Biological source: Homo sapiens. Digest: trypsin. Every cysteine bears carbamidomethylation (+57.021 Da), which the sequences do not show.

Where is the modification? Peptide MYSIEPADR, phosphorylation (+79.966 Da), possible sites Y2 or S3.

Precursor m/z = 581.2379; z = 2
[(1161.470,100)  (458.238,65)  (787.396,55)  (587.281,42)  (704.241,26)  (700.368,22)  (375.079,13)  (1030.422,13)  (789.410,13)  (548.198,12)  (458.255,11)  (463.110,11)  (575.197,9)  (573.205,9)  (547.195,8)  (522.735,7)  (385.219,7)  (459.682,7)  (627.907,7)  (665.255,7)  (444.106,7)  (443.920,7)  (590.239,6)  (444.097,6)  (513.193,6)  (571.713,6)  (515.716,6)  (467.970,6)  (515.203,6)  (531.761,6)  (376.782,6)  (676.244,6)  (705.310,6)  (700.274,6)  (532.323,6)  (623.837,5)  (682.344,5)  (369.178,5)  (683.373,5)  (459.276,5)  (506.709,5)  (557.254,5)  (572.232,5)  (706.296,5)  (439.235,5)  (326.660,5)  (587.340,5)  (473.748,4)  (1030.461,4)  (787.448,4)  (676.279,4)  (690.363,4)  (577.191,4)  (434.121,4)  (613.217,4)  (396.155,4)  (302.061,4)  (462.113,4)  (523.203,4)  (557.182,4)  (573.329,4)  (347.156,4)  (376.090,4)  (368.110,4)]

The answer is Y2, corresponding to MY[+79.9663]SIEPADR. A modification at Y2 accounts for b(2) at 375.079 and y(7) at 787.396, whereas one at S3 does not.

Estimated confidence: very high, 99%
Peak annotations: b(2) = 375.079 | a(3) = 434.121 | b(3)-H2O = 444.097 | y(4) = 458.238 | b(3) = 462.113 | y(8)-H2O^2 = 506.709 | y(8)^2 = 515.716 | b(4)-H2O = 557.182 | precursor-H2O^2 = 572.232 | b(4) = 575.197 | y(5) = 587.281 | a(5) = 676.244 | y(6) = 700.368 | b(5) = 704.241 | y(7) = 787.396 | y(8) = 1030.422 | precursor = 1161.470